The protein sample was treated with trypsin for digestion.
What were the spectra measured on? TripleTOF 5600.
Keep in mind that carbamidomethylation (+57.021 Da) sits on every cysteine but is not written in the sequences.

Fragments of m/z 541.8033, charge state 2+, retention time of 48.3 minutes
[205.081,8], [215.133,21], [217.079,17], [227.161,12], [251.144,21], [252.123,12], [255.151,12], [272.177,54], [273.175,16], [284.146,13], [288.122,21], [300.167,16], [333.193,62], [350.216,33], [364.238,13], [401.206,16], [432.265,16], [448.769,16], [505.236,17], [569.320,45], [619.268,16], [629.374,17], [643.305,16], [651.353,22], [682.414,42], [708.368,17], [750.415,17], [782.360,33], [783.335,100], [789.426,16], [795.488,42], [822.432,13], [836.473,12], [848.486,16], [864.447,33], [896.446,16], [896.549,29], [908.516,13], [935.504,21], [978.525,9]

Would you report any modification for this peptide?
No, there is none to report.

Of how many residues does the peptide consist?
9 residues.

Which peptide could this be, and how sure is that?
ADTLIHVWK
ID confidence: 0.99

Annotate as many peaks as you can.
333.193 is y2; 432.265 is y3; 569.320 is y4; 682.414 is y5; 795.488 is y6; 896.549 is y7; 448.769 is y7 2+; 288.122 is b3; 401.206 is b4; 651.353 is b6; 750.415 is b7; 364.238 is internal LIH

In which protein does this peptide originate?
Beta-hexosaminidase (GSONMT00072811001, A0A060VX36), residues 486 to 494 (shared; other genes: 1).

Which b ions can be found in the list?
b3, b4, b6 and b7.